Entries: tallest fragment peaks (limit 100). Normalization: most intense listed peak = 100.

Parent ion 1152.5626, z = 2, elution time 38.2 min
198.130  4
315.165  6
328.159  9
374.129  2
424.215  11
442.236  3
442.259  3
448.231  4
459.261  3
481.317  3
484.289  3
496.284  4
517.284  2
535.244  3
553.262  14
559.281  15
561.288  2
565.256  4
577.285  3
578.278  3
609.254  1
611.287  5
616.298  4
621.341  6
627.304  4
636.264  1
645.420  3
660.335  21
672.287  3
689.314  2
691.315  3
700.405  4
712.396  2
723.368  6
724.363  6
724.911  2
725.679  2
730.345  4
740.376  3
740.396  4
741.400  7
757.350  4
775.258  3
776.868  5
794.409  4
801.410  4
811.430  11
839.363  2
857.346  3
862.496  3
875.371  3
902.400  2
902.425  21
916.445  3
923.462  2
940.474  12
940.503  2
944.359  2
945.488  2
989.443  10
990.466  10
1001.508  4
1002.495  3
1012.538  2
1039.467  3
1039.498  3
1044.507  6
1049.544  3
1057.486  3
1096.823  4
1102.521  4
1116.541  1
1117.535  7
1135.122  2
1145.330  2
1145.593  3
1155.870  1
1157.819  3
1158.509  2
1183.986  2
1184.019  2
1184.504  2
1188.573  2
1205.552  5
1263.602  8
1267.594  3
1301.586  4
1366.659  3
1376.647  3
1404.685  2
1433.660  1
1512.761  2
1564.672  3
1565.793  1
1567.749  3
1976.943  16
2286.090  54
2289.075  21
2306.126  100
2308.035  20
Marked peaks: b3+ = 328.159, b4-NH3+ = 424.215, b5-NH3+ = 553.262, y5+ = 559.281, b6+ = 627.304, y6+ = 660.335, a7+ = 712.396, b7-NH3+ = 723.368, b7+ = 740.396, y7-NH3+ = 757.350, b8-NH3+ = 794.409, b8+ = 811.430, y8+ = 902.425, b9-NH3+ = 923.462, b9+ = 940.474, y9+ = 1001.508, y19-NH3++ = 1044.507, y10+ = 1116.541, b11+ = 1188.573, y11+ = 1263.602, b14-H2O+ = 1512.761, y18+ = 1976.943
Likeliest peptide: QAQIEGIAETFDVQNTPASER
Conf.: confident, 99%
Other candidates: none close
PTMs: none | Matched intensity: 29% | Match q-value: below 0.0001 | Source protein: Glycerophosphotransferase-related protein (CCNA_01225, A0A0H3C7F6) | Position in protein: 342-362 | Species: Caulobacter vibrioides | Residues whose order the peaks leave open: Q1-Q3, I4-G6, Q14-N15, P17-R21

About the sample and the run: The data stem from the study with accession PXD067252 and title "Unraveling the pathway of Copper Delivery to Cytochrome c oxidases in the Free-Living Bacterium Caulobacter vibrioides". The sample under study is from Caulobacter vibrioides NA1000. Sample conditions: strain: NA1000; material: whole cells. Protease: trypsin. Instrument used: timsTOF Pro.